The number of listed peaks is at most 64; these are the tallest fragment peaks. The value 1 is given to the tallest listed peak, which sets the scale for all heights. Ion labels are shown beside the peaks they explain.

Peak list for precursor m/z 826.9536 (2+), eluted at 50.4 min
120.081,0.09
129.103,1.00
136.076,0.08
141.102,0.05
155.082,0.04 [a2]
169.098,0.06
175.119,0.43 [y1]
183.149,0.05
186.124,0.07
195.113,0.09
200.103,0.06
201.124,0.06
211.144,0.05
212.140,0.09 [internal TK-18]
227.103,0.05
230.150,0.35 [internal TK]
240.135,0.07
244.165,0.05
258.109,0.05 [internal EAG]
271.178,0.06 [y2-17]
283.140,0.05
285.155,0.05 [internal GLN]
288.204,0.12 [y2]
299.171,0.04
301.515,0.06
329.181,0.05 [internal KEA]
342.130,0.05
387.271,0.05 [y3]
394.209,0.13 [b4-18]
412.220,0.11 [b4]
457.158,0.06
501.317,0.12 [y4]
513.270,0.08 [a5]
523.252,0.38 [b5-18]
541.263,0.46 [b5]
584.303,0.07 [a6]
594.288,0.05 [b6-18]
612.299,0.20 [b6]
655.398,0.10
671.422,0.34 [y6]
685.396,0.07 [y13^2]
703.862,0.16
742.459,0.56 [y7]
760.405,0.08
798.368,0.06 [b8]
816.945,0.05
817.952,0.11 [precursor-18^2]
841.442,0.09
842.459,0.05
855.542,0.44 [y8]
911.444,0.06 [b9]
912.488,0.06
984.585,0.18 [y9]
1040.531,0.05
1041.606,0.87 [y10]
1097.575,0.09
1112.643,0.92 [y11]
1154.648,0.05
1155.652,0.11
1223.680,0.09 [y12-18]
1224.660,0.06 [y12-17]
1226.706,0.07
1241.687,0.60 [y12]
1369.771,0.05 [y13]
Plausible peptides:
#1 [Gln->pyro-Glu]-QATKEAGEIAGLNVLR (0.99)
Precursor error: +2.0 ppm; Explained intensity: 70%; Backbone bonds with an ion: 12 of 15; From protein: Chaperone protein DnaK (dnaK, A0ABY6IB50); Taxon: Streptomyces peucetius; Precursor neutral mass: 1651.893 Da

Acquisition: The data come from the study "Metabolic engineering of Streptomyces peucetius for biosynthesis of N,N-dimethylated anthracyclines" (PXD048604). Sample from Streptomyces peucetius subsp. caesius. The digest was prepared with trypsin. MS2 spectra: HCD, acquired on Q Exactive HF.